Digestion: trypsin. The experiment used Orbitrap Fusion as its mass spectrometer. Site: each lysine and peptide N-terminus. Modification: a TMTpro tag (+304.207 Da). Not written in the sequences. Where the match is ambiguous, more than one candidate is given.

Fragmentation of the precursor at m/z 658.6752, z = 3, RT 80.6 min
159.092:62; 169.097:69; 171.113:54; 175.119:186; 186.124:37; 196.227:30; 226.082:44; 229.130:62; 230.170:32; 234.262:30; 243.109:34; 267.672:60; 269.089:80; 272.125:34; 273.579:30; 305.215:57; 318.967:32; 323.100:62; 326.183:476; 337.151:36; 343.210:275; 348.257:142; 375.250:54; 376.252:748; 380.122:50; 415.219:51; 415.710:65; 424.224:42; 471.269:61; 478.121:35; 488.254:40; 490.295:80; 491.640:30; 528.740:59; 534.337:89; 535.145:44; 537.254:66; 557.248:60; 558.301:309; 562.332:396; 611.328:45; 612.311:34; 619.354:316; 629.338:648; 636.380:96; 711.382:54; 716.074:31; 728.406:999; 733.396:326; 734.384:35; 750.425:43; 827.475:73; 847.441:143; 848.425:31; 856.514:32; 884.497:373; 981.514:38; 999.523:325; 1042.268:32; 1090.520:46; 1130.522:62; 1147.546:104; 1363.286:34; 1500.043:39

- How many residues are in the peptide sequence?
  Residue count: 16.

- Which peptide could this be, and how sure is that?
  * AWGNNQDGVVASQPAR, 99%

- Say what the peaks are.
  y7 728.406
b1 376.252
y6 629.338
y3-17 326.183
b2 562.332
y9 884.497
b4 733.396
y10 999.523
b3 619.354
y5 558.301
y3 343.210
y1 175.119
b5 847.441
a1 348.257
b8 1147.546
a2 534.337
y8 827.475
int. PA 169.097
y2-17 229.130
immonium W 159.092
b8-17 1130.522
y4 471.269
whole tag 305.215
int. VA 171.113
y7-17 711.382
b7 1090.520
y6-18 611.328
y10-18 981.514
int. DGV 272.125
y6-17 612.311
int. NQ 243.109

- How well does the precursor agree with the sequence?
  The theoretical value, m/z 658.6753, yields a relative error of -0.1 ppm.

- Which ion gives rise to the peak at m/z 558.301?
  The ion y5 accounts for m/z 558.301: the last 5 residues (SQPAR), charge 1+.

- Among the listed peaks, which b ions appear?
  b1, b2, b3, b4, b5, b7 and b8.